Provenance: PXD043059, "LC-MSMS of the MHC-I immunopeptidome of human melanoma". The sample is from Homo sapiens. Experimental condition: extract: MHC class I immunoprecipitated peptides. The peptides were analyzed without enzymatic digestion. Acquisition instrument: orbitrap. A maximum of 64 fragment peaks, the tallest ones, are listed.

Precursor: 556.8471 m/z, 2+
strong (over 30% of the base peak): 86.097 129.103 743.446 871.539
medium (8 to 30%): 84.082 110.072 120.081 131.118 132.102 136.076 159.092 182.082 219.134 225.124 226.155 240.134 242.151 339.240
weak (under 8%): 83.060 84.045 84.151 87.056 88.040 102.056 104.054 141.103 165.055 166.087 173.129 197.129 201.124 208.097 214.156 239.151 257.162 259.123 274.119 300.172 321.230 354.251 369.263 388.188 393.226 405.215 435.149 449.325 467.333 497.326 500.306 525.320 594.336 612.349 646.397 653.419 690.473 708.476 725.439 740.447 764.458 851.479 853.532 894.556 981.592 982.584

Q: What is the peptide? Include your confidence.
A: LQKPKIWSL (0.99)

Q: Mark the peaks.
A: 84.05 is immonium Q-NH3; 84.08 is immonium K-NH3; 86.10 is immonium L/I; 132.10 is y1; 159.09 is immonium W; 201.12 is y2-H2O; 214.16 is a2; 219.13 is y2; 225.12 is b2-NH3; 226.16 is int KP; 242.15 is b2; 257.16 is int QK; 274.12 is int WS; 300.17 is int IW; 339.24 is int PKI; 354.25 is int KPK; 405.22 is y3; 467.33 is int KPKI; 500.31 is y8 2+; 525.32 is int PKIW; 612.35 is int PKIWS; 646.40 is y5; 690.47 is b6-H2O; 708.48 is b6; 725.44 is y6-H2O; 743.45 is y6; 853.53 is y7-H2O; 871.54 is y7; 894.56 is b7; 981.59 is b8; 982.58 is y8-NH3